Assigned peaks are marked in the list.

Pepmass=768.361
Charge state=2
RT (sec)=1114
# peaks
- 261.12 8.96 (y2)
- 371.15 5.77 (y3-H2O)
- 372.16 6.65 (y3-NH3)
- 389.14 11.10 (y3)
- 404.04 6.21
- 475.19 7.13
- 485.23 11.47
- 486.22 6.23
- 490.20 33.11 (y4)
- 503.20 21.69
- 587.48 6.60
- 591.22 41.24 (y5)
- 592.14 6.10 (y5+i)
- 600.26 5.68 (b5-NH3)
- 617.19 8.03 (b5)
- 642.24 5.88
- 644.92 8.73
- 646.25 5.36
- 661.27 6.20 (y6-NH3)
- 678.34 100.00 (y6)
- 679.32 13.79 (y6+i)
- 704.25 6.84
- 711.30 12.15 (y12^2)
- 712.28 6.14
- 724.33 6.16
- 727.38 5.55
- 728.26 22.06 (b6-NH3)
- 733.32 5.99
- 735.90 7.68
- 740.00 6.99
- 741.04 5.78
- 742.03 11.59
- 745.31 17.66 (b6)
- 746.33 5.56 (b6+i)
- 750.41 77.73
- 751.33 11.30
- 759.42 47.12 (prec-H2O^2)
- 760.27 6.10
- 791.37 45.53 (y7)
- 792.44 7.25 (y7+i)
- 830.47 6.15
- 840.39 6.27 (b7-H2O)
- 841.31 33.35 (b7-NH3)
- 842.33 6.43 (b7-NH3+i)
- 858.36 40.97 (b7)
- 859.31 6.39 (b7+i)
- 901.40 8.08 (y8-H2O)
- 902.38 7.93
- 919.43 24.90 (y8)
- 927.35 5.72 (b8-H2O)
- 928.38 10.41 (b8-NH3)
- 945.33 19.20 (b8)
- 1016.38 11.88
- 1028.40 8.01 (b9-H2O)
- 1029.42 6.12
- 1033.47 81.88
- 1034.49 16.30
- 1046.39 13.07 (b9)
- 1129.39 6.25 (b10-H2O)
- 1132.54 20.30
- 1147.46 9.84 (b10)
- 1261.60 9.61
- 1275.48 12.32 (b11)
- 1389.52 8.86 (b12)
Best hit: NEVNC(cam)QLSTTQNK
Probability: 70%
Next best: -
Measured neutral mass: 1534.707 Da

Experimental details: The sample: run type: standard; material: synthetic tryptic peptide pool. Spectra were recorded on Orbitrap Fusion ETD using CID fragmentation. MS2 resolution: low (0.5 m/z tolerance). Sample: chemically synthesised peptides.